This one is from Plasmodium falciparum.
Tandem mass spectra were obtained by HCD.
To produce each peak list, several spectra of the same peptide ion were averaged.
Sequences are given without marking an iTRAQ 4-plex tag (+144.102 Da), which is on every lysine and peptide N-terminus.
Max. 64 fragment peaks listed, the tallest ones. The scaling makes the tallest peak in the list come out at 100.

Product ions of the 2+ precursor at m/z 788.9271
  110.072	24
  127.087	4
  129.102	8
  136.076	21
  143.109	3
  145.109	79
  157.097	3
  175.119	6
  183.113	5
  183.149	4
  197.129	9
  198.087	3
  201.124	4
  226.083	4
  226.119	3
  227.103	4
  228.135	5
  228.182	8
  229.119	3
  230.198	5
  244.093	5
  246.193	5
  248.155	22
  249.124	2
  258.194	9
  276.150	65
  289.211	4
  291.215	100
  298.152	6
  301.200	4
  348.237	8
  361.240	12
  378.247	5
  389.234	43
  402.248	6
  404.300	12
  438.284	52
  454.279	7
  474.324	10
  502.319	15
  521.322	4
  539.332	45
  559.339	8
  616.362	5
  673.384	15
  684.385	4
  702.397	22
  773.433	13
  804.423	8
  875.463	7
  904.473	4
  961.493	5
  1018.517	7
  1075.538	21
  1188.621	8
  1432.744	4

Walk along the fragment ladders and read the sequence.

The uncharged mass of the precursor at m/z 788.9271 (2+) is 1575.840 Da.

y series (read from the C-terminus; start 19.018, water plus a proton):
y1 291.215: +272.197 = K(+144.10)
y2 438.284: +147.069 = F
y3 539.332: +101.048 = T
y4 702.397: +163.065 = Y
y5 773.433: +71.036 = A
y6 904.473: +131.040 = M
y7 961.493: +57.020 = G
y8 1018.517: +57.024 = G
y9 1075.538: +57.021 = G
y10 1188.621: +113.083 = L/I
Beyond the last y ion, up to the whole peptide (MH+): 388.23 = a gap that fits F + P, or L/I + M, after taking off the terminal +144.10 (order open)

b fragments, read from the N-terminus, starting with one proton (1.007):
b1 276.150: +275.143 = M with the terminal +144.10
b2 389.234: +113.084 = L/I
b3 502.319: +113.085 = L/I
b4 559.339: +57.020 = G
b5 616.362: +57.023 = G
b6 673.384: +57.022 = G
b7 804.423: +131.039 = M
b8 875.463: +71.040 = A

Sequence matched: MIIGGGMAYTFK (theoretical mass 1575.840 Da). Caveat: nothing in these steps tells L from I.

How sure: secure
Peak assignments:
mz,ion
136.076,immonium Y
145.109,intact tag
228.135,int(IGG)
248.155,a1
249.124,int(TF)
276.150,b1
291.215,y1
361.240,a2
389.234,b2
438.284,y2
474.324,a3
502.319,b3
521.322,y3-H2O
539.332,y3
559.339,b4
616.362,b5
673.384,b6
684.385,y4-H2O
702.397,y4
773.433,y5
804.423,b7
875.463,b8
904.473,y6
961.493,y7
1018.517,y8
1075.538,y9
1188.621,y10